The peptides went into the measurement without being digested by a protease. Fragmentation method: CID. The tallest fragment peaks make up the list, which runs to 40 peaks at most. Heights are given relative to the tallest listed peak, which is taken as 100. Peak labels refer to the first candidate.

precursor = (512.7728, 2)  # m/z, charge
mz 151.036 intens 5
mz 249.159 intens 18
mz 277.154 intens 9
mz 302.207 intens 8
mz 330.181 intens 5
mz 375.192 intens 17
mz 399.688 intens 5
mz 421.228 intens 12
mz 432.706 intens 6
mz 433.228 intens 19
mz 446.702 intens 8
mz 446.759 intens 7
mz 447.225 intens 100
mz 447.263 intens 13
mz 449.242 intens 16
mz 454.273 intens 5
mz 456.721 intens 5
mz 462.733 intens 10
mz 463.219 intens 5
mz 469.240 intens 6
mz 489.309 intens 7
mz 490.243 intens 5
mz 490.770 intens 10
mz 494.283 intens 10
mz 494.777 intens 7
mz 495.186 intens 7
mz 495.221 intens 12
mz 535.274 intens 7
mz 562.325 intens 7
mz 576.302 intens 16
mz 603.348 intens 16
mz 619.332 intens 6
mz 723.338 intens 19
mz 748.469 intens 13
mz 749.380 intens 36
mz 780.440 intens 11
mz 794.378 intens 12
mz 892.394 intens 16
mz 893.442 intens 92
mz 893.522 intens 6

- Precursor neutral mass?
  Applying (m/z − 1.00728) × 2 yields 1023.531 Da.

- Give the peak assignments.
  - y3, 302.207
- y4, 449.242
- b4, 463.219
- y5, 562.325
- b5, 576.302
- b6, 723.338
- b7, 794.378
- b8, 893.442

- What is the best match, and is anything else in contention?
  VYAEIM(ox)AVL
ID confidence: 99%
Alternative assignments: nothing close

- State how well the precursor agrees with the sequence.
  Against the calculated m/z of 512.7728, the error is 0.0 ppm.